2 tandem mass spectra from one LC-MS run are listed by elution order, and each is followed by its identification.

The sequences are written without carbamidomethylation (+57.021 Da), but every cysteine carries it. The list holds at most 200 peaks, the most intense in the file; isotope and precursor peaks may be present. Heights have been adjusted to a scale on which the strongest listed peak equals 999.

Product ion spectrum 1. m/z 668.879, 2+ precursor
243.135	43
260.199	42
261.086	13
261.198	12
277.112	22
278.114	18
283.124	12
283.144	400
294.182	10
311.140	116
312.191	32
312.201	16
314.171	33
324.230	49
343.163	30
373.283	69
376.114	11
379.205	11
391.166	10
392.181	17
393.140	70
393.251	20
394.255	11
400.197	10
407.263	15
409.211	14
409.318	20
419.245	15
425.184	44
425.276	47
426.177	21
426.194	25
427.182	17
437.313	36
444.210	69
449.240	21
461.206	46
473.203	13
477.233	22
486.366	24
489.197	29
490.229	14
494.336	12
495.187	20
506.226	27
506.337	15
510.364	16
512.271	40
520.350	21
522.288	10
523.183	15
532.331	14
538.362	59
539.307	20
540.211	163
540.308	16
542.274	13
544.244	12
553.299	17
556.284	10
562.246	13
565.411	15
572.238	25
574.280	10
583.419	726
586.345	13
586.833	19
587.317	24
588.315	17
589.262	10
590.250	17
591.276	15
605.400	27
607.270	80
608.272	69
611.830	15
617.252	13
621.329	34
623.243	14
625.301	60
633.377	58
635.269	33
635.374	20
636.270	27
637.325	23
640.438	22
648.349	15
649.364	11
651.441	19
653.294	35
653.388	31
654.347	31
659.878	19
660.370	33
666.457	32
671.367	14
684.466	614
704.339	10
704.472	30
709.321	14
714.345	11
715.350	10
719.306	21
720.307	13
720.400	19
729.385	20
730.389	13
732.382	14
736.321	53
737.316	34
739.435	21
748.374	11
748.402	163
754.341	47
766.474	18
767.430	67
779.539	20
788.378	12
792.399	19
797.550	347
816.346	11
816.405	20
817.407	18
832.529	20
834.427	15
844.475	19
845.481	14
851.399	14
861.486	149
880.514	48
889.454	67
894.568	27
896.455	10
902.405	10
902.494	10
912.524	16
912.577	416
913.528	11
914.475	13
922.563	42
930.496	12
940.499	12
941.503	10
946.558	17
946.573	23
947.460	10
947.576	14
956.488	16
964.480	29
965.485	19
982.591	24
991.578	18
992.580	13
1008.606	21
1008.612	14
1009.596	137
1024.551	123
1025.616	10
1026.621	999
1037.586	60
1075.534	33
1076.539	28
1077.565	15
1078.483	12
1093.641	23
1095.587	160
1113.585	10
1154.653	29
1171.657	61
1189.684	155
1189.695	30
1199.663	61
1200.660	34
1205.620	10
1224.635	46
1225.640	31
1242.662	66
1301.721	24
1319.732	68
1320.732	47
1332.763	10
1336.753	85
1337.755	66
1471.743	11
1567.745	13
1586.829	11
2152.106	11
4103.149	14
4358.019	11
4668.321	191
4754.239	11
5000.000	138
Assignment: FYNDLTPLLLK
Assignment confidence: 99%
Chemical formula: C65H101N13O17
Calculated mass: 1335.7438 Da
Cleavages seen: 9 of 10
Identified fragments: y_2 at 260.20, int(YN) at 278.11, a_2 at 283.14, int(LTP-18) at 294.18, b_2 at 311.14, int(LTP) at 312.19, int(PLL) at 324.23, int(NDL) at 343.16, y_3 at 373.28, int(YND) at 393.14, b_3 at 425.18, int(LTPL) at 425.28, int(PLLL) at 437.31, int(NDLT) at 444.21, y_4 at 486.37, int(YNDL) at 506.23, b_4-17 at 523.18, b_4 at 540.21, y_5 at 583.42, y_10-18(2+) at 586.35, y_10-17(2+) at 586.83, a_5 at 625.30, b_5 at 653.29, precursor-18(2+) at 659.88, precursor-17(2+) at 660.37, y_6-18 at 666.46, y_6 at 684.47, b_6 at 754.34, y_7-18 at 779.54, y_7 at 797.55, b_7 at 851.40, y_8-18 at 894.57, y_8 at 912.58, b_8-17 at 947.46, b_8 at 964.48, b_8 M+1 at 965.49, y_9-18 at 1008.61, y_9-17 at 1009.60, y_9 at 1026.62, b_9 at 1077.57, y_10 at 1189.68, precursor at 1336.75, precursor M+1 at 1337.76

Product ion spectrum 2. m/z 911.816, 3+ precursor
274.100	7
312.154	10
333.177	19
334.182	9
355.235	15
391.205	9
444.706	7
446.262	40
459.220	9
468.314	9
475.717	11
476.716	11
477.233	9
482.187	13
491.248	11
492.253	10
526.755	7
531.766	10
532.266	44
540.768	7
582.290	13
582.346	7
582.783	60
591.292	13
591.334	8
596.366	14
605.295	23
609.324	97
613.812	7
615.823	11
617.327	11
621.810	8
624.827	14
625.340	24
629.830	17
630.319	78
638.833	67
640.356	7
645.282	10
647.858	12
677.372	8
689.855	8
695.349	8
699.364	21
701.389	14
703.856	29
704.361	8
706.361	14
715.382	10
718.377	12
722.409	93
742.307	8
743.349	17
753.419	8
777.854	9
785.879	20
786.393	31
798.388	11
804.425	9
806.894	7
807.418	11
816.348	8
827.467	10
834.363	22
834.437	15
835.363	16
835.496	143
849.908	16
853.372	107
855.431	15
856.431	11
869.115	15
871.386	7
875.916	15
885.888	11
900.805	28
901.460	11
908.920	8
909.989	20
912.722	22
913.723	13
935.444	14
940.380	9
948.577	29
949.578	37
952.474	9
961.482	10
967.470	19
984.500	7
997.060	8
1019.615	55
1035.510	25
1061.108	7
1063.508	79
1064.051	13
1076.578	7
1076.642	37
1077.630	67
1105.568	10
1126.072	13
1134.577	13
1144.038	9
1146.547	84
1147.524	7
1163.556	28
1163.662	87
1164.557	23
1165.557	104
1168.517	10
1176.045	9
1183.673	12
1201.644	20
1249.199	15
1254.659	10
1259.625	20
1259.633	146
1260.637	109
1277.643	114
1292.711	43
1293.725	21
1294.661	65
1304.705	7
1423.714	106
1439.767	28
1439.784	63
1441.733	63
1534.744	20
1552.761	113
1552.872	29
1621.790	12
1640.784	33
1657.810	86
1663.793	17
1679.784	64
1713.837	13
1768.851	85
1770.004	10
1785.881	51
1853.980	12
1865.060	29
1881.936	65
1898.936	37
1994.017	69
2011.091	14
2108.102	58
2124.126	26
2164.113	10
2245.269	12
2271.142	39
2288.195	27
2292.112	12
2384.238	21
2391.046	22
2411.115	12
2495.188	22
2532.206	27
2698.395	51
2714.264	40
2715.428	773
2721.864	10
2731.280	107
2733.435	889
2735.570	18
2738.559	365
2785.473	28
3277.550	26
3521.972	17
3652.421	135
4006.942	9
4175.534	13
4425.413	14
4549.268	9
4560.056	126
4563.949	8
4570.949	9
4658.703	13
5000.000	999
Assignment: EPNGDDKQPISIFESGAILIYLADK
Assignment confidence: 90%
Chemical formula: C123H193N29O41
Calculated mass: 2732.3909 Da
Cleavages seen: 12 of 24
Identified fragments: y_3 at 333.18, y_3 M+1 at 334.18, y_4 at 446.26, y_5 at 609.32, y_6 at 722.41, b_14(2+) at 785.88, y_7 at 835.50, y_8 at 948.58, y_9 at 1019.62, y_10 at 1076.64, y_11 at 1163.66, y_12 at 1292.71, y_12 M+1 at 1293.73, y_13 at 1439.78, y_14 at 1552.87, b_18 at 1898.94, b_21-17 at 2271.14

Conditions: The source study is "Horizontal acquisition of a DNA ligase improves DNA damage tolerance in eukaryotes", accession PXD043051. The material is from Adineta vaga. Experimental condition: material: whole animal soluble protein extract. The digesting enzyme was trypsin. Instrument = timsTOF Pro.